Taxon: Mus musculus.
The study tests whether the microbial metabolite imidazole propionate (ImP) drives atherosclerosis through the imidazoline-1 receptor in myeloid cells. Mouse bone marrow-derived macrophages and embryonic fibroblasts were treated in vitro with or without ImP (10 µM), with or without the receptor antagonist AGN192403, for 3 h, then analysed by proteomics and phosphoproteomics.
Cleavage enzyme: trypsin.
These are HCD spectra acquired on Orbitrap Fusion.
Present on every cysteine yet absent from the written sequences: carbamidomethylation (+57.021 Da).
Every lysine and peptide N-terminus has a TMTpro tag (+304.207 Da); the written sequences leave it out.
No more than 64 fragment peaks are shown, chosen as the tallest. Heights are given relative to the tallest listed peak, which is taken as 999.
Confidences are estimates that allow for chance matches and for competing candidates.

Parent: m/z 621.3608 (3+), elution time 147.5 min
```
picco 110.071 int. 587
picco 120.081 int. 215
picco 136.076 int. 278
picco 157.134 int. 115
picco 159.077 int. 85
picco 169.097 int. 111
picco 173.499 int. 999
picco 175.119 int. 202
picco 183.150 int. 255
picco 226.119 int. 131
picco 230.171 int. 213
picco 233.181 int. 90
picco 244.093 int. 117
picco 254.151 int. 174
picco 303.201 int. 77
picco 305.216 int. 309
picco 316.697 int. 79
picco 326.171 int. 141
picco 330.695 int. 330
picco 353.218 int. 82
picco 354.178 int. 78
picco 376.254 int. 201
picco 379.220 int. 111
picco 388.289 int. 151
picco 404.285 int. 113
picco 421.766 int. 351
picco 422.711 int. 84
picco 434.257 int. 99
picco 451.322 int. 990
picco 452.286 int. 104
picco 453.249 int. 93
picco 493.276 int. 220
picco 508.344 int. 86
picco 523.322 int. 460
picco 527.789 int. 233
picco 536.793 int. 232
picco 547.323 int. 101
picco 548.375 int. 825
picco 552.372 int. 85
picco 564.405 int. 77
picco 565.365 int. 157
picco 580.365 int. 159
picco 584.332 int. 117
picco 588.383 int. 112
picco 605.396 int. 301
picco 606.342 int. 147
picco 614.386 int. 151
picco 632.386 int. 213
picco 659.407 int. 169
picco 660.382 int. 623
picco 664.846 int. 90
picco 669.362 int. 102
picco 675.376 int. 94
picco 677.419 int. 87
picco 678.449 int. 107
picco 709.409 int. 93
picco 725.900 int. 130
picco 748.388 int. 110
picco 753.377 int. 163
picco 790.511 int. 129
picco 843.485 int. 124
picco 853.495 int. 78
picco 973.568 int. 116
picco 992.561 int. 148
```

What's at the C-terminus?
Lysine, symbol K.

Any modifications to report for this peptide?
Modifications to report: none.

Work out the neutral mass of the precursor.
It comes to 1861.061 Da, via (m/z − 1.00728) × 3.

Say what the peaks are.
451.32 -> y1, 548.38 -> y2, 677.42 -> y3, 992.56 -> y6, 376.25 -> b1, 523.32 -> b2, 660.38 -> b3, 330.70 -> b3 2+, 379.22 -> b4 2+, 493.28 -> b6 2+, 536.79 -> b7 2+, 659.41 -> y3-H2O, 527.79 -> b7-H2O 2+, 584.33 -> b8-H2O 2+, 632.39 -> a3, 326.17 -> int(PID), 110.07 -> imm H, 120.08 -> imm F, 305.22 -> tag ion

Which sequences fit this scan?
AFHPIDSLEPK - 0.99

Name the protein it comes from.
AP-3 complex subunit beta-1 (Ap3b1, Q9Z1T1), residues 943 to 953.

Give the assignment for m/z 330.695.
The signal at m/z 330.695 corresponds to b3 2+, namely the first 3 residues (AFH), charge 2+.